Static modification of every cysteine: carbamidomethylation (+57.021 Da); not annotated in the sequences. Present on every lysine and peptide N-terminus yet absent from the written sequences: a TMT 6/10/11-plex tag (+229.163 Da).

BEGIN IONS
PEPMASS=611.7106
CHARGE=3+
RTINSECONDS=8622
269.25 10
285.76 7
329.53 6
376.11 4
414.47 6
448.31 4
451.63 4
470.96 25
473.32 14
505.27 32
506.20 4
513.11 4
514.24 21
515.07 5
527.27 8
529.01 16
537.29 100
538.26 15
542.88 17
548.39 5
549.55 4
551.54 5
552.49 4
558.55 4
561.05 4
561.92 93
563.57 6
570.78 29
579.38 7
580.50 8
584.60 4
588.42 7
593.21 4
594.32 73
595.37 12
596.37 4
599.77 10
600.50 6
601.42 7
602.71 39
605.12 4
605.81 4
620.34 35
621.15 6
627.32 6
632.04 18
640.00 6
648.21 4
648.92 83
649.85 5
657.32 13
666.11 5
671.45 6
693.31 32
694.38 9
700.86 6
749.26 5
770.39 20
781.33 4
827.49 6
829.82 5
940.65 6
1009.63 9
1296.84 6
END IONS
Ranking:
  LSLAGVGLSLVGPPPAR (firm, 99%)
PTMs: only the fixed ones
Formula: C81[13C]4H146N21[15N]O22
Precursor error: +0.7 ppm
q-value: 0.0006
Protein match: Vacuolar protein sorting-associated protein 13 (PAPYR_3397, A0ABQ8UMH0)
Protein's organism: Paratrimastix pyriformis
Assignments: y5+ = 537.29 | b10-H2O++ = 561.92 | b12++ = 648.92 | y6+ = 594.32 | b11++ = 620.34 | b9-H2O++ = 505.27 | y7+ = 693.31 | b10++ = 570.78 | b8++ = 470.96 | b9++ = 514.24 | b6+ = 770.39 | y5+ M+1 = 538.26 | y6+ M+1 = 595.37 | y5++ = 269.25 | y7+ M+1 = 694.38 | b9-H2O+ = 1009.63 | b8+ = 940.65 | b7+ = 827.49 | b5+ = 671.45 | b12+ = 1296.84 | precursor-H2O+++ = 605.81

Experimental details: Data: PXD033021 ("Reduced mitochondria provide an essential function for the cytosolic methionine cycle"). The sample analysed here came from Paratrimastix pyriformis. Experimental condition: material: cells; tmt channels: differential centrifugation subcellular fractions (LOPIT). Digestion: trypsin. These are CID spectra acquired on Orbitrap Fusion. Low-resolution MS/MS; allow 0.5 m/z on fragment masses.